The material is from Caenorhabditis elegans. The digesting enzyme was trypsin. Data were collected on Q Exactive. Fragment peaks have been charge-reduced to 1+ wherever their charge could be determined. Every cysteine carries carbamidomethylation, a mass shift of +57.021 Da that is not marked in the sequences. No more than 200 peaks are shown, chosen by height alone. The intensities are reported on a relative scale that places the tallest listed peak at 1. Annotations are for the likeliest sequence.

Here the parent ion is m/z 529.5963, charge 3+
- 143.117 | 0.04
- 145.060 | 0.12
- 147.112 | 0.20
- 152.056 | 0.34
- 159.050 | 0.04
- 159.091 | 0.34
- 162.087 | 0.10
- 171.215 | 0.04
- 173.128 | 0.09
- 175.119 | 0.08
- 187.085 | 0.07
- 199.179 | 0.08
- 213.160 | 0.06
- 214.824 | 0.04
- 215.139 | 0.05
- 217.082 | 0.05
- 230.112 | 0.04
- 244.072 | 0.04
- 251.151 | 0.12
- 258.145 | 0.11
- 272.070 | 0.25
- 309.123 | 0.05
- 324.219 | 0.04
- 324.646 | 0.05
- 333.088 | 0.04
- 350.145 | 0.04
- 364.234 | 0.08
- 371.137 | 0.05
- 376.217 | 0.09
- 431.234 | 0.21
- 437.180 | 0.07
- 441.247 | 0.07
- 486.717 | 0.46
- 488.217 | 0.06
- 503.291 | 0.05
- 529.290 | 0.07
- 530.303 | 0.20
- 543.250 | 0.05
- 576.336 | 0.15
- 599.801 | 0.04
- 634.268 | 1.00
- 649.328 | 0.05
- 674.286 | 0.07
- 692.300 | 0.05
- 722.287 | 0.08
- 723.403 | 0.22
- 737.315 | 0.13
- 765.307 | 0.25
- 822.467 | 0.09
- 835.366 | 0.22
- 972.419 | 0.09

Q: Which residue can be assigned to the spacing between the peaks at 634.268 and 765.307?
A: The two peaks differ by 131.039; this matches methionine (M), residue mass 131.040.

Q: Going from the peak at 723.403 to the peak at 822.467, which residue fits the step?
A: The distance between the peaks is 99.064, which fits the residue mass of valine (V), 99.068.

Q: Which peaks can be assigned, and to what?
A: 147.112 y1, 258.145 y2-NH3, 309.123 b5-NH3++, 376.217 y3, 576.336 y5, 634.268 b5, 723.403 y6, 737.315 a6, 765.307 b6, 822.467 y7

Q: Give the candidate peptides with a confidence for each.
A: (pyro)-QRHDNMVFSLTQK (prob. 0.99)

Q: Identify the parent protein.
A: Eukaryotic translation initiation factor 3 subunit H (eif-3.H, O01974), residues 264 to 276.

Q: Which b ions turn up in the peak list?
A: b5 and b6.

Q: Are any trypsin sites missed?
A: Yes; the enzyme missed 1, after R2.

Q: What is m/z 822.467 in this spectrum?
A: At m/z 822.467: y7, corresponding to the last 7 residues (VFSLTQK), charge 1+.